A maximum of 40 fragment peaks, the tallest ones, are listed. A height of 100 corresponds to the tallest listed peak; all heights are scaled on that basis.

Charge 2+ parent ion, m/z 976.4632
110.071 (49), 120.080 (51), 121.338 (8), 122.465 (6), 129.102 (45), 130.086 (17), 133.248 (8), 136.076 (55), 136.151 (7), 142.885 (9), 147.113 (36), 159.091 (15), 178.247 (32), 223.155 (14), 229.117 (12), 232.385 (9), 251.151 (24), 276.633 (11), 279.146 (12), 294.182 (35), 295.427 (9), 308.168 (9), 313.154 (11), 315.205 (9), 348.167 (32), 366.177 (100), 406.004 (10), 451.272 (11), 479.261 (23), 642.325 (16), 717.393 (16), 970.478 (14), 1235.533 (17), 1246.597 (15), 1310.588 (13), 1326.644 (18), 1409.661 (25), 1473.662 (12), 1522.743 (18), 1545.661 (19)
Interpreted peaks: 110.071 -> H immonium; 120.080 -> F immonium; 129.102 -> y1-H2O; 130.086 -> y1-NH3; 136.076 -> Y immonium; 147.113 -> y1; 223.155 -> IH-CO internal; 229.117 -> b2; 251.151 -> IH internal; 294.182 -> y2; 348.167 -> b3-H2O; 366.177 -> b3; 479.261 -> b4; 642.325 -> b5; 717.393 -> y5; 1235.533 -> b10; 1246.597 -> y10-CH4SO; 1310.588 -> y10; 1409.661 -> y11-CH4SO; 1473.662 -> y11; 1522.743 -> y12-CH4SO; 1545.661 -> b12
Proposed sequence: DIHLYTM(ox)DTEYFLFK
Confidence: 99%
Alternatives: -
PTMs: oxidation on M7; Formula: C92H130N18O27S; Calculated monoisotopic mass: 1950.9074 Da; Mass error: +2.3 ppm; Share of listed intensity explained: 76%; Backbone bonds with an ion: 8 of 14; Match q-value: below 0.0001

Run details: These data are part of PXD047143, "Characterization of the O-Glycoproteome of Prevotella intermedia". Origin (species): Prevotella intermedia ATCC 25611 = DSM 20706. The sample: strain: ATCC 25611. Digestion of the proteins employed trypsin. Acquisition instrument: Orbitrap Fusion Lumos.